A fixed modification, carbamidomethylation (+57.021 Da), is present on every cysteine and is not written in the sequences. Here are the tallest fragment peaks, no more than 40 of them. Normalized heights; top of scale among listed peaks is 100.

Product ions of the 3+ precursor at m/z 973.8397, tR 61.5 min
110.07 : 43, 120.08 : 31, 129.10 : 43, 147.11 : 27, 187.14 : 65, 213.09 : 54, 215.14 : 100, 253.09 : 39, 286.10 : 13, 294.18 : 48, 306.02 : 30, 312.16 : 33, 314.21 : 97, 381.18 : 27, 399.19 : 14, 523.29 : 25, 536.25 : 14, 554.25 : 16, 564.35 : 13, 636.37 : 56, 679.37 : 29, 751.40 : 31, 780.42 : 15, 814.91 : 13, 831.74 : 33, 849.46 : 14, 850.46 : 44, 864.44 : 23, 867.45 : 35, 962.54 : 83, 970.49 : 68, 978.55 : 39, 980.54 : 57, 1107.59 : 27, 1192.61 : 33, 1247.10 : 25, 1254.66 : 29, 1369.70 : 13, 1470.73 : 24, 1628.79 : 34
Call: TIVLHDTSLPDVSATDFEKVDLTQFK
Confidence in the match: near certain, 99%
Calculated mass: 2918.4913 Da; Precursor error: +2.0 ppm; Intensity explained: 91%; Cleavages seen: 21 of 25; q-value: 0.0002; From protein: Ketohexokinase (KHK, P50053); Protein's organism: Homo sapiens
Annotated peaks:
110.07 : 43 <imm(H)>, 120.08 : 31 <imm(F)>, 129.10 : 43 <y1-H2O>, 147.11 : 27 <y1>, 187.14 : 65 <a2>, 213.09 : 54 <int PD>, 215.14 : 100 <b2>, 253.09 : 39 <int HD>, 286.10 : 13 <unassigned>, 294.18 : 48 <y2>, 306.02 : 30 <unassigned>, 312.16 : 33 <int PDV>, 314.21 : 97 <b3>, 381.18 : 27 <unassigned>, 399.19 : 14 <int PDVS>, 523.29 : 25 <y4>, 536.25 : 14 <unassigned>, 554.25 : 16 <unassigned>, 564.35 : 13 <b5>, 636.37 : 56 <y5>, 679.37 : 29 <b6>, 751.40 : 31 <y6>, 780.42 : 15 <b7>, 814.91 : 13 <y14²⁺>, 831.74 : 33 <unassigned>, 849.46 : 14 <b8-H2O>, 850.46 : 44 <y7>, 864.44 : 23 <y15²⁺>, 867.45 : 35 <b8>, 962.54 : 83 <b9-H2O>, 970.49 : 68 <y17²⁺>, 978.55 : 39 <y8>, 980.54 : 57 <b9>, 1107.59 : 27 <y9>, 1192.61 : 33 <b11>, 1247.10 : 25 <y22²⁺>, 1254.66 : 29 <y10>, 1369.70 : 13 <y11>, 1470.73 : 24 <y12>, 1628.79 : 34 <y14>

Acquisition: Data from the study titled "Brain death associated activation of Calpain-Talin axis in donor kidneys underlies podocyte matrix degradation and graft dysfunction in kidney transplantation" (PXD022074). The sample was prepared from Homo sapiens. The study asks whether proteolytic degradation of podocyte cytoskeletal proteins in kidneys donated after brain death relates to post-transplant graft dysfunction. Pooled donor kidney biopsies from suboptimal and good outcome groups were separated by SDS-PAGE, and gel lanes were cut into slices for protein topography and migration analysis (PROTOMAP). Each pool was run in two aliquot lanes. The protease used was trypsin. The spectra were recorded on Q Exactive HF.